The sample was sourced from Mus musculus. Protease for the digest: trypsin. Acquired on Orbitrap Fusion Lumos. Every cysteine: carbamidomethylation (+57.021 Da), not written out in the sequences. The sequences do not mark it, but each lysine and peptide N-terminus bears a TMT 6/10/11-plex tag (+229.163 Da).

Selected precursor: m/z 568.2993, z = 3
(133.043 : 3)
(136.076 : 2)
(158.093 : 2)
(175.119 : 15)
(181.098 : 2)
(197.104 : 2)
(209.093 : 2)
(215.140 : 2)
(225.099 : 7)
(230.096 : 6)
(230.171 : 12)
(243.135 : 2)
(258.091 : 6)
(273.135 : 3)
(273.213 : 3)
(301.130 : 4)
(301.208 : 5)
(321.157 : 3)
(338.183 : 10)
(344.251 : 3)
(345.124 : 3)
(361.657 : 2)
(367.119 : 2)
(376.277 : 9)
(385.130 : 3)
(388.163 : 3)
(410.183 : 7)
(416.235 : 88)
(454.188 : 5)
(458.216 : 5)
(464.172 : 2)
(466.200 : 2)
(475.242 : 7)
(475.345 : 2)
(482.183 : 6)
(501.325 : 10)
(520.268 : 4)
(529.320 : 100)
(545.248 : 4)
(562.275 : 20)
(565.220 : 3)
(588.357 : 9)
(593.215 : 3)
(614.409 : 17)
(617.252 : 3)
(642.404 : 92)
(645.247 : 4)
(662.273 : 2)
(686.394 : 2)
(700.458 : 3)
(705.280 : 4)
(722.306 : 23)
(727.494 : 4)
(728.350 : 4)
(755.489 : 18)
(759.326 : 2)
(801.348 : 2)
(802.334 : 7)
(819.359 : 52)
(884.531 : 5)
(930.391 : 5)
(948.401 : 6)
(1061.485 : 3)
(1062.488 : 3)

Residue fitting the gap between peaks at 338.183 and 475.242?
It works out to 137.059, which fits histidine (H) (residue mass 137.059).

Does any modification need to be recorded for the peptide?
None.

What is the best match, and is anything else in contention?
ADLLLEPCSHYR - 99%

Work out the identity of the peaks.
175.119 → y1
338.183 → y2
475.242 → y3
562.275 → y4
722.306 → y5
361.657 → y5++
819.359 → y6
410.183 → y6++
948.401 → y7
1061.485 → y8
301.208 → b1
416.235 → b2
529.320 → b3
642.404 → b4
755.489 → b5
884.531 → b6
158.093 → y1-NH3
321.157 → y2-NH3
458.216 → y3-NH3
545.248 → y4-NH3
705.280 → y5-NH3
801.348 → y6-H2O
802.334 → y6-NH3
930.391 → y7-H2O
273.213 → a1
501.325 → a3
614.409 → a4
727.494 → a5
197.104 → int. SH-CO
215.140 → int. LE-CO
225.099 → int. SH
230.096 → int. PC-CO
243.135 → int. LE
258.091 → int. PC
273.135 → int. HY-CO
301.130 → int. HY
345.124 → int. PCS
367.119 → int. CSH-H2O
385.130 → int. CSH
388.163 → int. SHY
482.183 → int. PCSH
645.247 → int. PCSHY
133.043 → imm. C(cam)
136.076 → imm. Y
230.171 → cleaved tag
1062.488 → y8 iso1